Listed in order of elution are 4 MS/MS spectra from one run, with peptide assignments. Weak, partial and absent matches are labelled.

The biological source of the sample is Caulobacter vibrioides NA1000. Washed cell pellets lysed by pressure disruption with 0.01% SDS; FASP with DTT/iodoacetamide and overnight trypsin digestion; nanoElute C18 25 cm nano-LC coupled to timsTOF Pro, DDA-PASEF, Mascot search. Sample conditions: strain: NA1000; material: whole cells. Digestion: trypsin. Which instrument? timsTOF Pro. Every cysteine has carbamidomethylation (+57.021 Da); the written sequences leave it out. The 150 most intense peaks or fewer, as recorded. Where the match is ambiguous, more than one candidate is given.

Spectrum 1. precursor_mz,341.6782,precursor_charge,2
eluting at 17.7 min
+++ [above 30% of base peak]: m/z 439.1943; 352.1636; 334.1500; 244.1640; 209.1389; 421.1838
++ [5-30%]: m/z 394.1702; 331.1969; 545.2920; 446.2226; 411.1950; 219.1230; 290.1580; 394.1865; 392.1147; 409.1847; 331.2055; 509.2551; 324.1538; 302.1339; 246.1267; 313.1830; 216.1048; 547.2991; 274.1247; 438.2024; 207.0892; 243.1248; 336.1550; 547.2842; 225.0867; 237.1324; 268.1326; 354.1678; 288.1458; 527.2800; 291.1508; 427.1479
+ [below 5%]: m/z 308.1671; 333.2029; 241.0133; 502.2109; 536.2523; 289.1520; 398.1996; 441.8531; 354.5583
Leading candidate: (-17.03)-QQAAGPK
Reliability: 50%
Peak assignments: y2 = 244.1640, b5-18 = 421.1838, b5 = 439.1943, b6 = 536.2523

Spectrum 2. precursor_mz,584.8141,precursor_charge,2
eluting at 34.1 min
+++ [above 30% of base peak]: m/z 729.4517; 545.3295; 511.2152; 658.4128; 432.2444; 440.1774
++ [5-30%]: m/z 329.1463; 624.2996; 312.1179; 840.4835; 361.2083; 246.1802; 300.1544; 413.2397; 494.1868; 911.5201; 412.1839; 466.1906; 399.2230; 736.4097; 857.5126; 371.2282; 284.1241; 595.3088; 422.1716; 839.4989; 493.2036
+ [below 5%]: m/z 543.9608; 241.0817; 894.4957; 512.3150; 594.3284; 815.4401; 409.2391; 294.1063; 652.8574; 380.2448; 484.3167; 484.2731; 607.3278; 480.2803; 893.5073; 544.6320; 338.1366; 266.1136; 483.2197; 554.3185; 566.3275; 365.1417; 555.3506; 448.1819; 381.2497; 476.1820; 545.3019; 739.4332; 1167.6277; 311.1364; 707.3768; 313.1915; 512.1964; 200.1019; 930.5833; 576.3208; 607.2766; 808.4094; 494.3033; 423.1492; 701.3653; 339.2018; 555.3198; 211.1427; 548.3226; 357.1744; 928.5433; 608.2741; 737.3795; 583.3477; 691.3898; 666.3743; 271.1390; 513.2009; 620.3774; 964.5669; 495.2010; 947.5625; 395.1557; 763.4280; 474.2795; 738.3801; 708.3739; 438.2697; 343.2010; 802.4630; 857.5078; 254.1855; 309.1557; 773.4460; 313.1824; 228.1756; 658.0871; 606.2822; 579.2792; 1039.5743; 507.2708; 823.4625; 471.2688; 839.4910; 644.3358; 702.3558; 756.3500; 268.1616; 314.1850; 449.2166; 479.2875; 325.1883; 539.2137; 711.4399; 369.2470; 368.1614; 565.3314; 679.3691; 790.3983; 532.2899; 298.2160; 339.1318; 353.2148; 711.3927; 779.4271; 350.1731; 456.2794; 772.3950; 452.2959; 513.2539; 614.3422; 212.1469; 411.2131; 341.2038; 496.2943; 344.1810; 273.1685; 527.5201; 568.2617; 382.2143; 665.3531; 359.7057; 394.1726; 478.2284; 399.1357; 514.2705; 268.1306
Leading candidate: (-17.03)-QQGVDIAVDLK
Reliability: 90%
PTMs: cyclisation to pyroglutamate on the N-terminus; Organism: Caulobacter vibrioides; Order not shown by the fragments: Q1-V4, A7-K11
Peak assignments: y5^2+ = 273.1685, internal-DIA = 300.1544, internal-VDIA = 399.2230, y4-18 = 456.2794, a5 = 483.2197, b5-18 = 493.2036, b5-17 = 494.1868, b5 = 511.2152, y5 = 545.3295, b6-17 = 607.2766, b6 = 624.2996, y6 = 658.4128, y7 = 773.4460, y9-18 = 911.5201, y10-18 = 1039.5743

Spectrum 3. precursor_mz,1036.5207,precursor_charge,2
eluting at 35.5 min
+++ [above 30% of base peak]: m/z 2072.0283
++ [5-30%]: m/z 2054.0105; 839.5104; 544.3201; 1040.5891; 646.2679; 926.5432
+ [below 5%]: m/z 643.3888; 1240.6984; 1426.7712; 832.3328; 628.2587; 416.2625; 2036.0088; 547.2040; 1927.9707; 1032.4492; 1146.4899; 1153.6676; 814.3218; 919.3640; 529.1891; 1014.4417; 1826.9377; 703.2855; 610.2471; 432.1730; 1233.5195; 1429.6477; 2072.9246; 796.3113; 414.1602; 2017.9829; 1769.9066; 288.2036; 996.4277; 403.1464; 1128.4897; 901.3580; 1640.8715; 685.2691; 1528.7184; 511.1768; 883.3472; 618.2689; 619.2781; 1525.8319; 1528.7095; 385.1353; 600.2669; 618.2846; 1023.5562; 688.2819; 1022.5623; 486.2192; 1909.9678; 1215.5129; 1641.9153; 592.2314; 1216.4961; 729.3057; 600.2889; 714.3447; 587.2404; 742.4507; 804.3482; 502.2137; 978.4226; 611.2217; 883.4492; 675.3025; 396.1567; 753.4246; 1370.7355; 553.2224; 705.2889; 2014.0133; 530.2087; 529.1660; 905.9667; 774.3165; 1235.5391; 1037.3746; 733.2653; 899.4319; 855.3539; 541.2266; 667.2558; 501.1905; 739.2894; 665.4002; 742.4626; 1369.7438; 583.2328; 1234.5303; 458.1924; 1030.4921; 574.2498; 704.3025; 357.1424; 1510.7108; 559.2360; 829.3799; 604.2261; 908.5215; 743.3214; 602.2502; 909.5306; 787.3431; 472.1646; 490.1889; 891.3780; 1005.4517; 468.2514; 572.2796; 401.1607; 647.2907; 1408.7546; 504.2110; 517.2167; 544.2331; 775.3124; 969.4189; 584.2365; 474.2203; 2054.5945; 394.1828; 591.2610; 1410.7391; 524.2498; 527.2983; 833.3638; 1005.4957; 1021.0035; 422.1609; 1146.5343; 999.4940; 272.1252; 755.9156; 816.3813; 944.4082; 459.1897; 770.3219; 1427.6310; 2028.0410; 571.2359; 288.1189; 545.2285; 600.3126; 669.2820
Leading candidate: GSTGEDVGESLNSPVVQQLR
Reliability: 99%
PTMs: none; Organism: Caulobacter vibrioides; Order not shown by the fragments: G1-S2, L19-R20
Peak assignments: internal-DVG = 272.1252, internal-TGE = 288.1189, y2 = 288.2036, internal-TGED = 403.1464, b5-18 = 414.1602, y3 = 416.2625, b5 = 432.1730, y4-17 = 527.2983, b6-18 = 529.1891, y4 = 544.3201, b6 = 547.2040, a7 = 618.2689, b7-18 = 628.2587, y5 = 643.3888, b7 = 646.2679, internal-PVVQQL = 665.4002, b8 = 703.2855, y6 = 742.4626, b9-18 = 814.3218, b9 = 832.3328, y7 = 839.5104, b10-18 = 901.3580, b10 = 919.3640, y8 = 926.5432, y19-17^2+ = 999.4940, b11-18 = 1014.4417, y9-17 = 1023.5562, b11 = 1032.4492, y9 = 1040.5891, b12-18 = 1128.4897, b12 = 1146.4899, y10 = 1153.6676, b13-18 = 1215.5129, b13-17 = 1216.4961, b13 = 1233.5195, b13 13C = 1234.5303, b13 13C2 = 1235.5391, y11 = 1240.6984, y12 = 1369.7438, y12 13C = 1370.7355, y13-18 = 1408.7546, y13 = 1426.7712, b15 = 1429.6477, b16-18 = 1510.7108, y14 = 1525.8319, b16 = 1528.7095, y15 = 1640.8715, y16 = 1769.9066, y17 = 1826.9377, y18-18 = 1909.9678, y18 = 1927.9707, p = 2072.0283

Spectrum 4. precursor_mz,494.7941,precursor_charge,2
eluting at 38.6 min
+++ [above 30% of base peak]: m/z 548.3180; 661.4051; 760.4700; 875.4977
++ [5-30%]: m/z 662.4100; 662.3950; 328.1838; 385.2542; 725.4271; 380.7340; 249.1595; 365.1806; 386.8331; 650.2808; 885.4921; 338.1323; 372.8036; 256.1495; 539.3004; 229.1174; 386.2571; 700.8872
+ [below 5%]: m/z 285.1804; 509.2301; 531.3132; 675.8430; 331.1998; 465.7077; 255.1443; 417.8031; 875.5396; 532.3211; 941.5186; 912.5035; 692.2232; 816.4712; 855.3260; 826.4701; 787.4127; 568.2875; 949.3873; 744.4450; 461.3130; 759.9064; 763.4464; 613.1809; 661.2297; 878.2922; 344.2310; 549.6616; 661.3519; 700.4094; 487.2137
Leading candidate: IDVTTGRVK
Reliability: 80%
Peak assignments: b2 = 229.1174, b3 = 328.1838, y6^2+ = 331.1998, y7^2+ = 380.7340, y3-17 = 385.2542, y3-17 13C = 386.2571, y6 = 661.4051, y6 13C = 662.4100, y7 = 760.4700, y8 = 875.4977